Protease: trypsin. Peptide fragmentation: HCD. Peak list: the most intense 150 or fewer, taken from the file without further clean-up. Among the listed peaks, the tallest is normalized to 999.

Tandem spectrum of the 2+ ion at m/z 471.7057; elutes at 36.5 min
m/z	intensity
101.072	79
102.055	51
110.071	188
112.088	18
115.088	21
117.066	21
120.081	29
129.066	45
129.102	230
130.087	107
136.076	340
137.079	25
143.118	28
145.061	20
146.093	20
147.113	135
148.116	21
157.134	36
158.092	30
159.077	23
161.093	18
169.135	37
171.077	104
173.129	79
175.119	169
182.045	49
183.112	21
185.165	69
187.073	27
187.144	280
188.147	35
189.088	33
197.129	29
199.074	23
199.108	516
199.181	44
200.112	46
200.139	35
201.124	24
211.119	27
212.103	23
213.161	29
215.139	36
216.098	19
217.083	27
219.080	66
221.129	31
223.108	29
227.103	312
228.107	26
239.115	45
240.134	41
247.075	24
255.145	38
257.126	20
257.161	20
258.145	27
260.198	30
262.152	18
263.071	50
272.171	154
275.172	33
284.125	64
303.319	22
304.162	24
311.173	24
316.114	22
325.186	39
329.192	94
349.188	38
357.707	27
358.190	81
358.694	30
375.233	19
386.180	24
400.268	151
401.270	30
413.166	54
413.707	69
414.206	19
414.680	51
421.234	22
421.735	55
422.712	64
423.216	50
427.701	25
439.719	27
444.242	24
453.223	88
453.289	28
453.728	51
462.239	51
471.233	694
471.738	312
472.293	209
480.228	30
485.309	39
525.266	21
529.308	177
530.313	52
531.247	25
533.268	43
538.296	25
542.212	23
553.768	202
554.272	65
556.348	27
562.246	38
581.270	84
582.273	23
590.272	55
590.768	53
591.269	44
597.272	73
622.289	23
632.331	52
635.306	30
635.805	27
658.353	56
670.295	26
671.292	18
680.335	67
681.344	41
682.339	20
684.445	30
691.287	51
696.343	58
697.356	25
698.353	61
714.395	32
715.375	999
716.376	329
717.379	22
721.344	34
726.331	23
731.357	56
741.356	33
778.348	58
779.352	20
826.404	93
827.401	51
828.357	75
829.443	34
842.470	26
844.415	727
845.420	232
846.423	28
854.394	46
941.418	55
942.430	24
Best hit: DM[Oxidation]VTMSSR [0.70] / DMVTM[Oxidation]SSR [0.15]
Observed mass: 941.397 Da
Identified fragments under the best match: 175.12: y1, 262.15: y2, 349.19: y3, 480.23: y4, 581.27: y5, 680.34: y6, 263.07: b2, 158.09: y1-17, 112.09: imm R-17, 582.27: y5 M+1, 681.34: y6 M+1